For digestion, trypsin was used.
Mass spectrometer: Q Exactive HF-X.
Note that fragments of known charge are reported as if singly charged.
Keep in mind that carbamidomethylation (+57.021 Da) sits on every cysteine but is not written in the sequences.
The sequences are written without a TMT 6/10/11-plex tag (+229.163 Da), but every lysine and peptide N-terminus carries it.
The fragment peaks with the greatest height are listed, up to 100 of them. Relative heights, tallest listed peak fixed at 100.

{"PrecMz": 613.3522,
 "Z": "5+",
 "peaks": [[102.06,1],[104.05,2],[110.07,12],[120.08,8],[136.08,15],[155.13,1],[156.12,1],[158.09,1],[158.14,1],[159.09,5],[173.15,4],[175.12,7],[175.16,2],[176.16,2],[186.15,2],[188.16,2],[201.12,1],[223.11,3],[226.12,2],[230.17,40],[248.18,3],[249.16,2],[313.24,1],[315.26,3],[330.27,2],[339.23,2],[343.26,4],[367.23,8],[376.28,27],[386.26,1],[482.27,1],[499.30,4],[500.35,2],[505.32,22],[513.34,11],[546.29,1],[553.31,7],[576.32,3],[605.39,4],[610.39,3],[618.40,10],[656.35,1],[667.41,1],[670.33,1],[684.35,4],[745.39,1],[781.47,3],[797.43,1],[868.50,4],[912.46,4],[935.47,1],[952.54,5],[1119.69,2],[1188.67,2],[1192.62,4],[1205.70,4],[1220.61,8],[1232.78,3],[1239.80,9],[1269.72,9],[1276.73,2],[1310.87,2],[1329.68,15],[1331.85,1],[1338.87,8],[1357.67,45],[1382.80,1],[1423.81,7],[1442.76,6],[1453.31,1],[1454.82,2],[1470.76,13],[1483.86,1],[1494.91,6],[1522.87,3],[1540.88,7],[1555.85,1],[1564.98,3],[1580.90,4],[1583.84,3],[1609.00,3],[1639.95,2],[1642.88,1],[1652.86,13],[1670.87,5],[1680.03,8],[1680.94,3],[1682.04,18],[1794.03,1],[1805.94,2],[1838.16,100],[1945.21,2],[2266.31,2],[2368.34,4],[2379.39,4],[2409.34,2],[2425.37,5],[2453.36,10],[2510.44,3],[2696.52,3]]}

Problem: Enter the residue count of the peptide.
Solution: 21 amino acid residues.

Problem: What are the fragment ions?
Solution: {"y1 +K": 376.28, "y2 +H": 513.34, "y3 +P": 610.39, "y4 +G": 667.41, "y7 +PST": 952.54, "y9 +PR": 1205.70, "y10 +A": 1276.73, "y11 +F": 1423.81, "y12 +V": 1522.87, "y14 +TG": 1680.94, "y15 +L": 1794.03, "y17 +DK": 2266.31, "y18 +L": 2379.39, "y19 +M": 2510.44, "y20 +W": 2696.52, "b1 +H": 367.23, "b2 +W": 553.31, "b3 +M": 684.35, "b4 +L": 797.43, "b5 +D": 912.46, "b6 +K": 1269.72, "b7 +L": 1382.80, "b8 +T": 1483.86, "b9 +G": 1540.88, "b10 +V": 1639.95, "b18": 2453.36, "y9-NH3": 1188.67, "a1": 339.23, "a3": 656.35, "a18": 2425.37, "M immonium": 104.05, "H immonium": 110.07, "F immonium": 120.08, "W immonium": 159.09, "cleaved tag": 230.17}

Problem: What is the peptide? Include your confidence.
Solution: HWMLDKLTGVFAPRPSTGPHK - very strong, 99%

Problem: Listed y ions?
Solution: y1, y2, y3, y4, y7, y9, y10, y11, y12, y14, y15, y17, y18, y19 and y20.

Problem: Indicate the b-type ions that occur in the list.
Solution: b1, b2, b3, b4, b5, b6, b7, b8, b9, b10 and b18.

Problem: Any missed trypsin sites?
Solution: 1, on the C-terminal side of K6.